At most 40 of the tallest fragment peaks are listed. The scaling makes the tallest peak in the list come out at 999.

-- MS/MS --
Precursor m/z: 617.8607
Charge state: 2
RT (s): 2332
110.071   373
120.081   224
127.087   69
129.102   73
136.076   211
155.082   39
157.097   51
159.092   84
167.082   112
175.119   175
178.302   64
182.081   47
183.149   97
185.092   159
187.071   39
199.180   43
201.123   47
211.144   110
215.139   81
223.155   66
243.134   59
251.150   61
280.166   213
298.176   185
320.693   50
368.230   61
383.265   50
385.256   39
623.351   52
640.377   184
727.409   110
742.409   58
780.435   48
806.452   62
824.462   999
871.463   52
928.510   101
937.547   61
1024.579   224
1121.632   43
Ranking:
#1 LPSLPSPGTPLR (almost certain)
Theoretical neutral mass: 1233.7081 Da | Share of listed intensity explained: 64% | Backbone bonds with an ion: 8 of 11 | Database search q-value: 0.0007 | From protein: Chitin-binding type-2 domain-containing protein (O3P69_006530, A0AAW0U645) | Residues: 673-684 | Observed mass: 1233.707 Da | Order not fixed by the main ion series: P7-T9, P10-L11
Annotated peaks: y1 (175.119) | y3 (385.256) | y6 (640.377) | y6 2+ (320.693) | y7 (727.409) | y8 (824.462) | y9 (937.547) | y10 (1024.579) | y11 (1121.632) | b2 (211.144) | b3 (298.176) | y3-NH3 (368.230) | y6-NH3 (623.351) | y8-H2O (806.452) | b3-H2O (280.166) | a2 (183.149) | int. PG-CO (127.087) | int. PG (155.082) | int. PS-CO (157.097) | int. PS-H2O (167.082) | int. PS (185.092) | int. SL (201.123)

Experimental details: Material from Scylla paramamosain was analysed. Proteolytic enzyme: trypsin. Tandem mass spectra were obtained on Orbitrap Fusion Lumos by means of HCD fragmentation.